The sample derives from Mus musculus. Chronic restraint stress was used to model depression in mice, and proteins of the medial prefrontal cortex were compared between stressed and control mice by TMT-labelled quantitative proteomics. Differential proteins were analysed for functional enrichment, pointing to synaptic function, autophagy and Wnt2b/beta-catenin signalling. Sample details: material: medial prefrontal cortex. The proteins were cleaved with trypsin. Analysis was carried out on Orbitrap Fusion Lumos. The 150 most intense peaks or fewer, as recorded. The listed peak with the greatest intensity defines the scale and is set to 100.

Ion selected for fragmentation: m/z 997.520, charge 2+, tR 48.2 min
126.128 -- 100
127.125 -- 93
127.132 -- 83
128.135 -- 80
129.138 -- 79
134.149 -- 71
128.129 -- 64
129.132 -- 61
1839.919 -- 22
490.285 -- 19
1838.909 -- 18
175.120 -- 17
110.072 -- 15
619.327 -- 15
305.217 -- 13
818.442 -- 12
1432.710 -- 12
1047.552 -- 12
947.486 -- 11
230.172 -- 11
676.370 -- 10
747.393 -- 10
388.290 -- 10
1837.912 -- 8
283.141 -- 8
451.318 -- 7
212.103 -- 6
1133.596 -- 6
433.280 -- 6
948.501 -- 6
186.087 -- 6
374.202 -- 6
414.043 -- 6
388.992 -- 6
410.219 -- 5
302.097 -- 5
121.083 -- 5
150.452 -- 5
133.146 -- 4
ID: (tmtpro)-GAEGGAAEVSLEEALMR (99%)
Chemical formula: C77[13C]7H141N21[15N]2O30S; Bonds covered: 10 of 16; Protein: Kinesin-like protein KIFC2 (Kifc2, O08672); Protein positions: 71-87; Organism: Mus musculus
Explained peaks: y_1 175.120 | y_4 490.285 | y_9 1047.552 | y_14 1432.710 | b_2 433.280 | b_4 619.327 | b_5 676.370 | b_6 747.393 | b_7 818.442 | b_8 947.486 | b_10 1133.596 | int(GGA) 186.087 | intact tag 305.217 | tag reporter 126.128 | tag reporter 127.125 | tag reporter 127.132 | tag reporter 128.129 | tag reporter 128.135 | tag reporter 129.132 | tag reporter 129.138 | tag reporter 133.146 | tag reporter 134.149